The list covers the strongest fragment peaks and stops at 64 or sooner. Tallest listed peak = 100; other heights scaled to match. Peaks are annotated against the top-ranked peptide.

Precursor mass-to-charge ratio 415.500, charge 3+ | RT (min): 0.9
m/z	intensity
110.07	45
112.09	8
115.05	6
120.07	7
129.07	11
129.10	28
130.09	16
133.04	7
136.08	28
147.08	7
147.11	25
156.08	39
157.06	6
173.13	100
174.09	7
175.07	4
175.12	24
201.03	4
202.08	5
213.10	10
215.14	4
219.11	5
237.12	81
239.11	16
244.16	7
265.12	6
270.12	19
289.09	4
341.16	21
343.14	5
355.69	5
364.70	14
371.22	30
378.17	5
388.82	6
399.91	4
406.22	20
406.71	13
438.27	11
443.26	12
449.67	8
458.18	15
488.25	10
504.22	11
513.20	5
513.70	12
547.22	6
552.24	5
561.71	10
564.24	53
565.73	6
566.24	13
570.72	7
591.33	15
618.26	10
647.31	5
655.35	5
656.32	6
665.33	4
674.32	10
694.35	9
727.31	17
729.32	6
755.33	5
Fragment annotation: y1 156.08, y2 213.10, y3 270.12, y4 341.16, y5 504.22, y6 618.26, y7 755.33, y7^2+ 378.17, y8^2+ 458.18, y10^2+ 565.73, b2 202.08, y8-17^2+ 449.67, y9-17^2+ 513.70, a2 174.09, immonium H 110.07, immonium C(cam) 133.04, immonium Y 136.08
Call: NSQC(+57.02)HNYAGGH
Estimated probability: 99%
PTMs: carbamidomethylation on C4
Calculated mass: 1243.4789 Da
Intensity explained: 27%
Backbone bonds with an ion: 10 of 10
Termini: one end was not made by the enzyme

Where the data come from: Origin (species): Scophthalmus maximus. Proteins were proteolysed with trypsin. The spectra come from Q Exactive HF, and fragmentation was by HCD.